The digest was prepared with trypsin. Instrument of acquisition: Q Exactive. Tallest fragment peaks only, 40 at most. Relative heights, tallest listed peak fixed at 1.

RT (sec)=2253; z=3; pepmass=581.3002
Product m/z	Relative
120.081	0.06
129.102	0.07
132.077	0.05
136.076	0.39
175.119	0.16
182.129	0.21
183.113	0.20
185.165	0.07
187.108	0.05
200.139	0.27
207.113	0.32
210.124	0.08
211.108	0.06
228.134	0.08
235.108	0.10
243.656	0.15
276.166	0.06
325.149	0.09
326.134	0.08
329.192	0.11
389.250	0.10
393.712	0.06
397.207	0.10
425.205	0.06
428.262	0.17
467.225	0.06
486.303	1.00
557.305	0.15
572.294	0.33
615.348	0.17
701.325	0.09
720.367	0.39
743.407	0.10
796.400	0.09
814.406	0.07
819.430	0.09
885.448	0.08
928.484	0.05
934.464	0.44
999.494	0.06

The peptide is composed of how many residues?
A total of 15 residues.

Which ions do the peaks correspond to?
486.303	y4+
136.076	imm Y
207.113	a2+
615.348	y5+
175.119	y1+
243.656	y4++
389.250	y3+
743.407	y6+
235.108	b2+
701.325	b6+
796.400	b7-H2O+
885.448	b8+
814.406	b7+
276.166	y2+
999.494	b9+
467.225	int. IEHS
928.484	y8+

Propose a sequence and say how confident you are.
AYIEHSIANQEPLTR [99%]

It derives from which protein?
Histidine--tRNA ligase (hisS, Q1D613), residues 91 to 105.

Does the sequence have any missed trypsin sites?
Missed cleavages: none.

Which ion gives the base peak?
The m/z 486.303 peak is y4+, meaning the last 4 residues (PLTR), charge 1+.

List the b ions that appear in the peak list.
b2, b6, b7, b8 and b9.